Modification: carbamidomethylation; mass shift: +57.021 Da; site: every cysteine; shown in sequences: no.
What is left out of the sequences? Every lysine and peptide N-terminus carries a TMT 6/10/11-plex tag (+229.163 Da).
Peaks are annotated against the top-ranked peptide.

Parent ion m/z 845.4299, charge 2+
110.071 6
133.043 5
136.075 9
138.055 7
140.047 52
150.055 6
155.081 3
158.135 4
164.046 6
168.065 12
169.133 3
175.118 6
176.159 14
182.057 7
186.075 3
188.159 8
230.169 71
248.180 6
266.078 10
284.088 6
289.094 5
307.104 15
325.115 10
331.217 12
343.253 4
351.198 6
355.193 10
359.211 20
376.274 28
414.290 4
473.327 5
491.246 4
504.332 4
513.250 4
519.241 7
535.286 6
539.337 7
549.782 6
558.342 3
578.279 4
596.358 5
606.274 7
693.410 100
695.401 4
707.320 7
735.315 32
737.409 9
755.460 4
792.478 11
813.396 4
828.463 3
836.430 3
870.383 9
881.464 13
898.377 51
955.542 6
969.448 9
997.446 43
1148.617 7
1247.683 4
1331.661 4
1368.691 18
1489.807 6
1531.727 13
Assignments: imm(C(cam)) = 133.043; imm(Y) = 136.075; int(PG) = 155.081; tag ion = 230.169; a1 = 331.217; b1 = 359.211; y1 = 376.274; a2 = 491.246; b2 = 519.241; y2 = 539.337; a3 = 578.279; y3 = 596.358; b3 = 606.274; y4 = 693.410; a4 = 707.320; b4 = 735.315; y5 = 792.478; precursor-H2O²⁺ = 836.430; a5 = 870.383; b5 = 898.377; y6 = 955.542; a6 = 969.448; b6 = 997.446
Call: ECSEYVPGYK (confidence 99%)
Chemical formula: C70[13C]8H118N14[15N]2O23S; Error: -2.0 ppm; Explained intensity: 58%; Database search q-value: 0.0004; Source protein: Calponin-homology (CH) domain-containing protein (NEMVEDRAFT_v1g217852, A7SUX1); Species: Nematostella vectensis; Order not shown by the fragments: none

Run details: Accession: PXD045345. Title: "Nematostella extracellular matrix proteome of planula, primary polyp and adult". The sample is from Nematostella vectensis. Experimental condition: material: decellularized mesoglea (extracellular matrix). The sample was digested using trypsin. Acquired on Q Exactive.